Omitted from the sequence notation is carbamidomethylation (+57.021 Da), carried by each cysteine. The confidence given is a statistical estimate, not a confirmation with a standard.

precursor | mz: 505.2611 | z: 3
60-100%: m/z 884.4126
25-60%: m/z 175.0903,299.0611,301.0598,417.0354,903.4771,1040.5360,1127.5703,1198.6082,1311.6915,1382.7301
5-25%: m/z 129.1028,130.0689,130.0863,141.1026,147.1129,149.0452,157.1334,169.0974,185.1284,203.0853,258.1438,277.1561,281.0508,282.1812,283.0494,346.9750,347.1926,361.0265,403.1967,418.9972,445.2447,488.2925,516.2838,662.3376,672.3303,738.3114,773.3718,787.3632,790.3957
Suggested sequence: MALASHLQSVEAEK
Chance of being right: 0.99
Lower-ranked matches: none found
Mods: none
Monoisotopic mass: 1512.7606 Da
Precursor mass error: +0.6 ppm
Bond coverage: 10 of 13
Neutral mass: 1512.761 Da
Residues the ladder does not order: S9-E11, A12-E13
Fragment annotation: 129.10 [y1-H2O], 130.07 [y2-NH3(2+)], 130.09 [y1-NH3], 147.11 [y1], 157.13 [int AL-CO], 175.09 [a2], 185.13 [int AL], 203.09 [b2], 258.14 [y2-H2O], 347.19 [y3], 662.34 [y6], 773.37 [y7-NH3], 790.40 [y7], 903.48 [y8], 1040.54 [y9], 1127.57 [y10], 1198.61 [y11], 1311.69 [y12], 1382.73 [y13]

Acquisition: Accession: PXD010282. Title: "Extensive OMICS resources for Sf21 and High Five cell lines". Species listed for the study: Spodoptera frugiperda and Trichoplusia ni. Conditions of this sample: strain: High Five; material: cells; extract: tryptic peptides, high pH reversed-phase prefractionated; method: MaxQuant Andromeda peak list, HCD FTMS. Digestion was done with trypsin. Where isotope peaks gave a fragment's charge, it was converted to its singly charged m/z.